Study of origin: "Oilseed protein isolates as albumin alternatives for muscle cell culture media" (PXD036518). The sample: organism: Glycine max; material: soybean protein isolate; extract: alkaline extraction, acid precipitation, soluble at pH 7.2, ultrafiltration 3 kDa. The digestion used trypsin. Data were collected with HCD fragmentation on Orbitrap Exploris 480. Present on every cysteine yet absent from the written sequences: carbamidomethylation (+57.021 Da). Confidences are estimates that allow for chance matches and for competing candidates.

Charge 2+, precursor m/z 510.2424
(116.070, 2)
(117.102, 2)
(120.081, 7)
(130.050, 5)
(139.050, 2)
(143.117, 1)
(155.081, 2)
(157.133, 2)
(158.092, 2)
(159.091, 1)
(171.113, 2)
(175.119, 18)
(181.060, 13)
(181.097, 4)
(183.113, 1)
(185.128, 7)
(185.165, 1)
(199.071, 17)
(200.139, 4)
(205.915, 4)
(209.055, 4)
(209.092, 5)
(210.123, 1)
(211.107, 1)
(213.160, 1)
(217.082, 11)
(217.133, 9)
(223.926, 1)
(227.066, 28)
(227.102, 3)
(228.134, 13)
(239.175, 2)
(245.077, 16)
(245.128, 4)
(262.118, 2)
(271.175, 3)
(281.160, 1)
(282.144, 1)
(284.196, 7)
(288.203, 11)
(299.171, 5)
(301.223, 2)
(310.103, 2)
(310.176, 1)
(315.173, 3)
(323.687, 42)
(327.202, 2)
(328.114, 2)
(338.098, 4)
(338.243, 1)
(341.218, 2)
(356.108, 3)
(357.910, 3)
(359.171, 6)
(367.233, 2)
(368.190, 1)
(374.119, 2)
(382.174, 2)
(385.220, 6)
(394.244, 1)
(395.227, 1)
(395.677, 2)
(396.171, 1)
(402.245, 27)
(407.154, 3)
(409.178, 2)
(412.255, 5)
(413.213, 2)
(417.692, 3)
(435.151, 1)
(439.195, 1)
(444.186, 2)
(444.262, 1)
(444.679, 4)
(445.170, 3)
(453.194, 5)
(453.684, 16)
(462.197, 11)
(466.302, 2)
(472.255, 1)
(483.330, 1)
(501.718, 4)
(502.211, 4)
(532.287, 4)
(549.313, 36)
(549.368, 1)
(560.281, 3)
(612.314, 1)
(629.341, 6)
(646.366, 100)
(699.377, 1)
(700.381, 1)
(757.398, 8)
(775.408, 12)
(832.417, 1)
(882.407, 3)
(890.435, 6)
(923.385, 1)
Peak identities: y1 +R = 175.12, y2 +L = 288.20, y3 +N = 402.25, y4 +F = 549.31, y5 +P = 646.37, y5^2 = 323.69, y6 +E = 775.41, y7 +D = 890.44, b2 +ED = 245.08, b3 +E = 374.12, y1-NH3 = 158.09, y2-NH3 = 271.18, y3-NH3 = 385.22, y4-NH3 = 532.29, y5-NH3 = 629.34, y5-NH3^2 = 315.17, y6-H2O = 757.40, b2-H2O = 227.07, b3-H2O = 356.11, a2 = 217.08, int NL-CO = 200.14, int EP-H2O = 209.09, int PF-CO = 217.13, int EP = 227.10, int NL = 228.13, int PF = 245.13, int FN = 262.12, int PFN = 359.17, int PFNL = 472.26, immonium F = 120.08
Possible sequences:
1. EDEPFNLR: 99%
Modified residues: none; Calculated monoisotopic mass: 1018.4720 Da; Precursor mass error: -1.7 ppm; Intensity explained: 66%; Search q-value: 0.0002; Cleavage: one end was not made by the enzyme